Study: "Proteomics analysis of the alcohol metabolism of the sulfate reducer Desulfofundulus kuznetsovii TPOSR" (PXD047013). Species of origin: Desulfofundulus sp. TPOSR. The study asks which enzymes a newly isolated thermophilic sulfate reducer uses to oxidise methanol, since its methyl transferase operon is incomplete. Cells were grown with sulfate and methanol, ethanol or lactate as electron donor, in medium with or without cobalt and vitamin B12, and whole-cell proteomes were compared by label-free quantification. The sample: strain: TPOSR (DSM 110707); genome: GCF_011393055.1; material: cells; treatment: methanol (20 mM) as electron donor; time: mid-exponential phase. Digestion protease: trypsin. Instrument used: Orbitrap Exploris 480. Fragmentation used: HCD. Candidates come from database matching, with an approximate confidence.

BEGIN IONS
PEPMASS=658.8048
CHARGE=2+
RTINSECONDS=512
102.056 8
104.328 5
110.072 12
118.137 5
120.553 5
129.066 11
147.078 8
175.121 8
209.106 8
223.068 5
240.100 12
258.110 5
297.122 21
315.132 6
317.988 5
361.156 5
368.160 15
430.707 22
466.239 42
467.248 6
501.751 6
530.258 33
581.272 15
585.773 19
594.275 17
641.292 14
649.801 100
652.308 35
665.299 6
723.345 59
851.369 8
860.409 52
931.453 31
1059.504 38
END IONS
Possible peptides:
#1 EQGAAHAADGYAR: almost certain
Modified residues: none
Chemical formula: C54H81N19O20
Calculated monoisotopic mass: 1315.5905 Da
Precursor mass error: +3.4 ppm
Matched intensity: 91%
Bond coverage: 10 of 12
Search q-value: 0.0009
Ions assigned: {"649.801": "precursor-H2O++", "723.345": "y7", "860.409": "y8", "466.239": "y4", "1059.504": "y11", "652.308": "y6", "530.258": "y11++", "931.453": "y9", "430.707": "y8++", "297.122": "b3-H2O", "585.773": "y12-NH3++", "594.275": "y12++", "581.272": "y5", "368.160": "b4-H2O", "110.072": "imm. H", "240.100": "b2-H2O", "129.066": "int(GA)", "209.106": "int(AH)", "175.121": "y1", "851.369": "b9", "102.056": "a1", "665.299": "b7", "501.751": "y10++", "315.132": "b3", "258.110": "b2"}